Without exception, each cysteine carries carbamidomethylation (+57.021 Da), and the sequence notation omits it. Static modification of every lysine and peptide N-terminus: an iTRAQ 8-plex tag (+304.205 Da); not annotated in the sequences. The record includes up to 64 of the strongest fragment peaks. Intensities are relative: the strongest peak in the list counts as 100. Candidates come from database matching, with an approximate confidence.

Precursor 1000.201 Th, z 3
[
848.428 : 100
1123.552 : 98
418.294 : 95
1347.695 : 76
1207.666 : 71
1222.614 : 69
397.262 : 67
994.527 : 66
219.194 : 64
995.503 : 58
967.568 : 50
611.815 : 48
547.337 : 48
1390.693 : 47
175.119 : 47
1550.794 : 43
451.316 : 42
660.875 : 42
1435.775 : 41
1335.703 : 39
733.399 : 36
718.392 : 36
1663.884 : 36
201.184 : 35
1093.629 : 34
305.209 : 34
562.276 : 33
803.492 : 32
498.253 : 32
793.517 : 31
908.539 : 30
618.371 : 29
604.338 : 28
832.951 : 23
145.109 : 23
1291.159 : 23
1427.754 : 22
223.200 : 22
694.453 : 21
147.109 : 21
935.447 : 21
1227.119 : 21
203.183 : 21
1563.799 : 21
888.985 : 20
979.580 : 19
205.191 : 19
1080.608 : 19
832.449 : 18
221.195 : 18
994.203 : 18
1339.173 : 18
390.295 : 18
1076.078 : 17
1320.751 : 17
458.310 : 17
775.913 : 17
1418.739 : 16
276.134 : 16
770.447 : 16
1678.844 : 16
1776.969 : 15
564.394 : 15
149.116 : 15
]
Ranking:
- IQ[Deamidated]ADDFQVLLDDINNADVSKR | 99%
Elemental formula: C116[13C]14H212N34[15N]2O44
Theoretical neutral mass: 2997.5869 Da
Intensity explained: 66%
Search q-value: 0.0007
Organism: Phaeodactylum tricornutum
Stretches of unproven order: S19-K20
Assigned peaks:
mz,ion
175.12,y(1)
276.13,int(FQ)
305.21,intact tag
390.30,a(1)
397.26,y(4)++
418.29,b(1)
547.34,b(2)
604.34,y(8)++
618.37,b(3)
660.88,y(9)++
694.45,y(3)
718.39,y(10)++
733.40,b(4)
775.91,y(11)++
793.52,y(4)
832.45,y(12)++
832.95,y(12)++ isotope
848.43,b(5)
888.99,y(13)++
908.54,y(5)
979.58,y(6)
994.20,p-H2O+++
994.53,p-NH3+++
995.50,b(6)
1076.08,y(16)++
1093.63,y(7)
1123.55,b(7)
1207.67,y(8)
1222.61,b(8)
1291.16,y(20)++
1320.75,y(9)
1335.70,b(9)
1418.74,y(10)-NH3
1435.78,y(10)
1550.79,y(11)
1563.80,b(11)
1663.88,y(12)
1678.84,b(12)
1776.97,y(13)

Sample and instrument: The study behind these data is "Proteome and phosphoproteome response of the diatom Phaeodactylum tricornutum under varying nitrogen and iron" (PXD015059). Organism: Phaeodactylum tricornutum. Recorded for this sample: material: cells. Digestion protease: trypsin. Data acquired on LTQ Orbitrap Velos.